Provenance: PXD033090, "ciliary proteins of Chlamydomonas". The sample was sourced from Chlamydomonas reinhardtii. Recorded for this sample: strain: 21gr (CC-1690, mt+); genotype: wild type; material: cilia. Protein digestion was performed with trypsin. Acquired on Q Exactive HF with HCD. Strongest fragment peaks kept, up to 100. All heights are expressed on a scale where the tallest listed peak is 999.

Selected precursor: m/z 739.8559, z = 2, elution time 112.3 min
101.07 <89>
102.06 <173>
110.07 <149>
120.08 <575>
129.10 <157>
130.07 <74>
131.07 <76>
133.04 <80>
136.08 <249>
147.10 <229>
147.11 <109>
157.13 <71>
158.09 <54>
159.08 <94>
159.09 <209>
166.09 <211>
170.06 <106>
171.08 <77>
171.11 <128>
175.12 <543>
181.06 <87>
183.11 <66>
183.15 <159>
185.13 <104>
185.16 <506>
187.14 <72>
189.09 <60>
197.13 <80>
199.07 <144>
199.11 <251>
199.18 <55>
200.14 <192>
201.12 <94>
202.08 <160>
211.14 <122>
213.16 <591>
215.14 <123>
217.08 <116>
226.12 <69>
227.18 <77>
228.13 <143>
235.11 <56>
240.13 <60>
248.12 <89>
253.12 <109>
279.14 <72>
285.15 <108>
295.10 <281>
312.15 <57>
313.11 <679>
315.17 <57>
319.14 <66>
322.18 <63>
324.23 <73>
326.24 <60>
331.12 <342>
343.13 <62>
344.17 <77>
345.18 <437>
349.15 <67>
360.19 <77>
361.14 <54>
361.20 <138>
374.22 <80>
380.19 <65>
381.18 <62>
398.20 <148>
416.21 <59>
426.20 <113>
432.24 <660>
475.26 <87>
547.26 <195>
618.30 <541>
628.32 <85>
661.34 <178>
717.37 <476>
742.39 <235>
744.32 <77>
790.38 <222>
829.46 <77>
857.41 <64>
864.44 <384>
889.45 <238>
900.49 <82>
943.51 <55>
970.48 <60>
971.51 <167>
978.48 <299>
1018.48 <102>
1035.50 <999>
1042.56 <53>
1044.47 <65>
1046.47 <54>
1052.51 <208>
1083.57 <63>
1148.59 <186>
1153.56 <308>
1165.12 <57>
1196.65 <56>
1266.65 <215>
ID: ESNLGNFVADAWR
Reliability: very high
Alternatives: -
PTMs: none; Error: +1.5 ppm; Cleavages seen: 11 of 12; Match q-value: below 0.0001; Protein match: 5'-nucleotidase (CHLRE_03g180450v5, A0A2K3DXP6); Residues: 381-393; Precursor neutral mass: 1477.697 Da; Order taken from the database: E1-S2
Matched peaks: y1 +R 175.12, y2 +W 361.20, y3 +A 432.24, y4 +D 547.26, y5 +A 618.30, y6 +V 717.37, y7 +F 864.44, y8 +N 978.48, y9 +G 1035.50, y10 +L 1148.59, b2 +ES 217.08, b3 +N 331.12, y1-NH3 158.09, y2-NH3 344.17, y9-NH3 1018.48, b2-H2O 199.07, b3-H2O 313.11, b4-H2O 426.20, b7-H2O 744.32, a1 102.06, a2 189.09, internal-LG 171.11, internal-NL-CO 200.14, internal-SN 202.08, internal-NL 228.13, internal-NLG 285.15, internal-SNL 315.17, internal-GNF 319.14, immonium F 120.08, immonium W 159.09
Apparently also in the isolation window: IVITYVEWTGAAR (2+, m/z 739.90): b2 213.16, b3 326.24, y4 374.22, y5 475.26, y6 661.34, y8 889.45, y9 1052.51, y10 1153.56, y11 1266.65